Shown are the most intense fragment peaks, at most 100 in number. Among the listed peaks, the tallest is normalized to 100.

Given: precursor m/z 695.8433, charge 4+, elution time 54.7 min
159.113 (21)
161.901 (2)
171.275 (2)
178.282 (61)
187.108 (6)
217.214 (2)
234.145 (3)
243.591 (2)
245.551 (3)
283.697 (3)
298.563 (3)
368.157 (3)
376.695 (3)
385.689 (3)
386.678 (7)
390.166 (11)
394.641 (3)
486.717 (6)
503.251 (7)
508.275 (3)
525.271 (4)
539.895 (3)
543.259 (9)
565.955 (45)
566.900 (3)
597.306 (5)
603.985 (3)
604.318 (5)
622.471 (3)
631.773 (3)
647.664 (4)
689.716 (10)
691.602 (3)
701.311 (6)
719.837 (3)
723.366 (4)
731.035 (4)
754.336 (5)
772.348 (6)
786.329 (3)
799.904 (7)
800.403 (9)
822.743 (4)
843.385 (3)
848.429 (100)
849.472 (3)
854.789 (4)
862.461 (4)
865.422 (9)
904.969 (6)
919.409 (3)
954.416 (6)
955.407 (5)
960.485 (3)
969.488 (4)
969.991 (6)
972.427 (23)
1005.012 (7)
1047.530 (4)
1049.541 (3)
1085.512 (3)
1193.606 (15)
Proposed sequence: SVEEQQAAELPYEIPHHVNIDFSK (90%)
Formula: C124H186N32O41; Calculated monoisotopic mass: 2779.3453 Da; Intensity explained: 63%; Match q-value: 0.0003; From protein: Plipastatin synthase subunit C (ppsC, P39847); Position in protein: 2282-2305; Organism: Bacillus subtilis; Neutral mass: 2779.344 Da; Stretches of unproven order: S1-V2, E3-Q6, Y12-I14, P15-V18, N19-F22, S23-K24
Marked peaks: 848.429 y14++, 565.955 y14+++, 972.427 b9, 159.113 a2, 1193.606 y10, 390.166 int(PYE), 800.403 y13++ iso1, 865.422 y22+++, 799.904 y13++, 503.251 int(ELPY), 1005.012 y17++, 187.108 b2, 772.348 b7, 969.991 y16++ iso1, 701.311 b6, 954.416 b9-H2O, 904.969 y15++, 597.306 y10++, 754.336 b7-H2O, 955.407 b9-NH3, 723.366 y6, 969.488 y16++, 1085.512 b10, 960.485 y16-H2O++, 234.145 y2, 843.385 b8

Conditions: organism=Bacillus subtilis subsp. subtilis str. 168. Experimental condition: strain: 168; material: cells, soluble proteome; treatment: in-cell crosslinking with DSSO; extract: crosslinked peptides enriched by cation exchange and size exclusion chromatography. The sample was digested using trypsin. Measured on Orbitrap Fusion Lumos.